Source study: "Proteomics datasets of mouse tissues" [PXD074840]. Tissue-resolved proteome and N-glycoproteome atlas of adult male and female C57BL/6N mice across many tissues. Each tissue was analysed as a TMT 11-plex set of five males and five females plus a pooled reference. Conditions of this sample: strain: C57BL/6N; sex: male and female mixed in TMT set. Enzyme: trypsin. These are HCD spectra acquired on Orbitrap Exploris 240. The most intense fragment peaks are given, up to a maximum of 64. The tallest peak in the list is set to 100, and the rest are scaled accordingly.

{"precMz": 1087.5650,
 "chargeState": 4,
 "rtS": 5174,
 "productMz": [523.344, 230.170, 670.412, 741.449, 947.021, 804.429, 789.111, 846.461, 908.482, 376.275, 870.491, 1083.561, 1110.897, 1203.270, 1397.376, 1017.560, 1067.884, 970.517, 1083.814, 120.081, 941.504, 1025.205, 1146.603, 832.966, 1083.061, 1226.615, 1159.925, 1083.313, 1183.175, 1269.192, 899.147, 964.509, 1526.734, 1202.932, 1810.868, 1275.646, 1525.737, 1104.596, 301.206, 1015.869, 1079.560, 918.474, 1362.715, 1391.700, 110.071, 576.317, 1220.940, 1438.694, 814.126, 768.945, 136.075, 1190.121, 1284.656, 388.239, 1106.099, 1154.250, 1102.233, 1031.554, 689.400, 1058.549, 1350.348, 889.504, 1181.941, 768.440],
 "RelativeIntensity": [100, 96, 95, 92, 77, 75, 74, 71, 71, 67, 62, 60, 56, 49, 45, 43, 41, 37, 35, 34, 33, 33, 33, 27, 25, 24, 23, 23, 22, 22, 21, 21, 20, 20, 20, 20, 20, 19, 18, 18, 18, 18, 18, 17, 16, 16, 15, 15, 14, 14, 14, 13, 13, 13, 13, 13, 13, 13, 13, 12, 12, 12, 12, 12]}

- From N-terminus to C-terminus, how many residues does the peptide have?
  A total of 30 residues.

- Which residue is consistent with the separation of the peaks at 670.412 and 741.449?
  The interval measures 71.037 and matches alanine (A), residue mass 71.037.

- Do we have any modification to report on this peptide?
  Modified: yes (a TMT 6/10/11-plex tag on the N-terminus, a TMT 6/10/11-plex tag on K10, a TMT 6/10/11-plex tag on K14, deamidation on N15 and a TMT 6/10/11-plex tag on K30).

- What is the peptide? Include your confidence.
  [+229.1629]-ASSTLDNLFK[+229.1629]ELDK[+229.1629]N[+0.9840]GDGEVSYEEFEAFFK[+229.1629] [good]

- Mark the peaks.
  [(120.081, "imm F"), (136.075, "imm Y"), (230.170, "whole tag"), (301.206, "b1"), (376.275, "y1"), (388.239, "b2"), (523.344, "y2"), (576.317, "b4"), (670.412, "y3"), (689.400, "b5"), (741.449, "y4"), (768.440, "b10^2"), (768.945, "b10^2 isotope"), (789.111, "b15^3"), (804.429, "b6"), (832.966, "b11^2"), (846.461, "b17^3"), (870.491, "y5"), (889.504, "b12^2"), (908.482, "b19^3"), (918.474, "b7"), (941.504, "b20^3"), (947.021, "b13^2"), (970.517, "b21^3"), (1017.560, "y6"), (1031.554, "b8"), (1067.884, "b23^3"), (1083.061, "p-H2O^4"), (1083.313, "p-NH3^4"), (1083.561, "p-NH3^4 isotope"), (1083.814, "p-NH3^4 2nd isotope"), (1110.897, "b24^3"), (1146.603, "y7"), (1159.925, "b25^3"), (1181.941, "y24^3"), (1202.932, "b26^3"), (1203.270, "b26^3 isotope"), (1226.615, "b27^3"), (1269.192, "b17^2"), (1275.646, "y8"), (1438.694, "y9"), (1525.737, "y10"), (1526.734, "y10 isotope"), (1810.868, "y13")]

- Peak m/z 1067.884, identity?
  For m/z 1067.884, the assignment is b23^3: the first 23 residues (ASSTLDNLFKELDKNGDGEVSYE), charge 3+.

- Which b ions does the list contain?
  b1, b2, b4, b5, b6, b7, b8, b10, b11, b12, b13, b15, b17, b19, b20, b21, b23, b24, b25, b26 and b27.

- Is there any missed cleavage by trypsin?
  2, after K10 and K14.